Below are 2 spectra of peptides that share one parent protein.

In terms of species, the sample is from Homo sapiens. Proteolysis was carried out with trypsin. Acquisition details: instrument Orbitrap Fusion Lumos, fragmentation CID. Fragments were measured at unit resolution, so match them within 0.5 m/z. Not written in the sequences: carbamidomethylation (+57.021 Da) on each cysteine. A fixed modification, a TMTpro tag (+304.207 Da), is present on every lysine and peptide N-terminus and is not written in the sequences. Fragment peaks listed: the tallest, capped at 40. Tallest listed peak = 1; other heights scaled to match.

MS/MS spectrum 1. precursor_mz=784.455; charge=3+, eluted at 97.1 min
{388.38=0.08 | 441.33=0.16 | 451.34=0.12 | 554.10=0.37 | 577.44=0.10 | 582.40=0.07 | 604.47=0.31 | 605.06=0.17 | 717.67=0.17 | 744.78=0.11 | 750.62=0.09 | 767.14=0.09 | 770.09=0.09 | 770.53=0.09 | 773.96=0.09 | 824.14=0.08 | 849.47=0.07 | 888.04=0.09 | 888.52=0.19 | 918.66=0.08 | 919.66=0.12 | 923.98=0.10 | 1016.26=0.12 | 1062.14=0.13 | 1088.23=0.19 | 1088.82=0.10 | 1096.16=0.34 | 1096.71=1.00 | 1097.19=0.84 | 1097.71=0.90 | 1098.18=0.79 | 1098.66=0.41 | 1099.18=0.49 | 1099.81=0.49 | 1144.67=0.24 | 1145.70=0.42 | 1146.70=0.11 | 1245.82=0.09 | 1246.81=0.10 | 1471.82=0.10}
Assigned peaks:
| m/z | ion |
|---|---|
| 441.33 | b3++ |
| 554.10 | b5++ |
| 577.44 | y5 |
| 604.47 | b6++ |
| 717.67 | b8++ |
| 770.53 | y14-H2O++ |
| 773.96 | b9++ |
| 888.04 | b11++ |
| 918.66 | y8 |
| 923.98 | b12++ |
| 1088.82 | b5-H2O or b15++ |
| 1144.67 | y10 |
| 1245.82 | y11 |
Top hit: GKSPQTPELVEALAFR
Confidence: 99%

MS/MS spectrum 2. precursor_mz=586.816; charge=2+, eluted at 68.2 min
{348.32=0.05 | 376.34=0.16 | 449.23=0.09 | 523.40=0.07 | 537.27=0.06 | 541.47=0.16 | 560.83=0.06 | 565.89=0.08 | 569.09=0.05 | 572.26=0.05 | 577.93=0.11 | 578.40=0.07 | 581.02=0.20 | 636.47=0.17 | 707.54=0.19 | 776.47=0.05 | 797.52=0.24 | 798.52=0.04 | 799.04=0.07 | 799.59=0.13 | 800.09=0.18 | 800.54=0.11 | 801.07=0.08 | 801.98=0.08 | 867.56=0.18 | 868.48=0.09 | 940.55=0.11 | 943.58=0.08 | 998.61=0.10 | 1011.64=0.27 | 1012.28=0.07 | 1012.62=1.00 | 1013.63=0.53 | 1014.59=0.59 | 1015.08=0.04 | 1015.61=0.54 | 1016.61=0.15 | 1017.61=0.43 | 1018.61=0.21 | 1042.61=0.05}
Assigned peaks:
| m/z | ion |
|---|---|
| 348.32 | a1 |
| 376.34 | b1 |
| 449.23 | y3-NH3 |
| 523.40 | b2 |
| 537.27 | y4 |
| 577.93 | p-H2O++ |
| 636.47 | b3 |
| 707.54 | b4 |
| 797.52 | y6 |
| 798.52 | y6 M+1 |
| 867.56 | b5 |
| 868.48 | b5 M+1 |
| 998.61 | b6 |
Top hit: AFLACMR
Confidence: 99%

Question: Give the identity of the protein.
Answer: Constitutive coactivator of PPAR-gamma-like protein 1 (FAM120A, Q9NZB2).

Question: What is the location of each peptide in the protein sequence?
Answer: GKSPQTPELVEALAFR (650-665), AFLACMR (690-696).

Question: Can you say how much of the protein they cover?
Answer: 2% of the protein: 23 of 1118 residues.